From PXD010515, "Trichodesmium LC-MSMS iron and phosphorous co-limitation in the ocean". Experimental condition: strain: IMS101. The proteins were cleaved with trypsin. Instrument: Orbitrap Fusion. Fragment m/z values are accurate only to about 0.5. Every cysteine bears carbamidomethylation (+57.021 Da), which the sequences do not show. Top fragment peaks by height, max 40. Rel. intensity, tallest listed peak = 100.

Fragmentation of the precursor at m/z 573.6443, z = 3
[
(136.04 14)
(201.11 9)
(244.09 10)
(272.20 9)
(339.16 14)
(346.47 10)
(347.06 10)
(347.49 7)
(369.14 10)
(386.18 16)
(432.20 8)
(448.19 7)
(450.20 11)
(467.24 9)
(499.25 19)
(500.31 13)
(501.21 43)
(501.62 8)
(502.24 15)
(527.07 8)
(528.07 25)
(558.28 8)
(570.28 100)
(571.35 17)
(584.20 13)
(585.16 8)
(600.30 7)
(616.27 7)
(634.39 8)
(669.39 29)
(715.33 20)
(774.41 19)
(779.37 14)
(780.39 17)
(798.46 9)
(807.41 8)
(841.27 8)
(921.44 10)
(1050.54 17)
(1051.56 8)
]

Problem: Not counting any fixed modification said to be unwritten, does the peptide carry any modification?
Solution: No modifications to list.

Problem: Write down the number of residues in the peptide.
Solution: Residue count: 15.

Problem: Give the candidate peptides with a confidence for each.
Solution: KPIQPQDNEVAINPR - secure

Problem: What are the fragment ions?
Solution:
272.20 y2 +PR
386.18 y3 +N
499.25 y4 +I
570.28 y5 +A
669.39 y6 +V
798.46 y7 +E
339.16 b3 +KPI
467.24 b4 +Q
807.41 b7 +PQD
921.44 b8 +N
1050.54 b9 +E
369.14 y3-NH3
780.39 y7-H2O
450.20 b4-NH3
715.33 b13-H2O^2
571.35 y5 13C
1051.56 b9 13C

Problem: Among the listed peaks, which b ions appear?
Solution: b3, b4, b7, b8 and b9.

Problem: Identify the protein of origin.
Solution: Ribosomal RNA small subunit methyltransferase H (rsmH, Q10VG1), residues 256 to 270.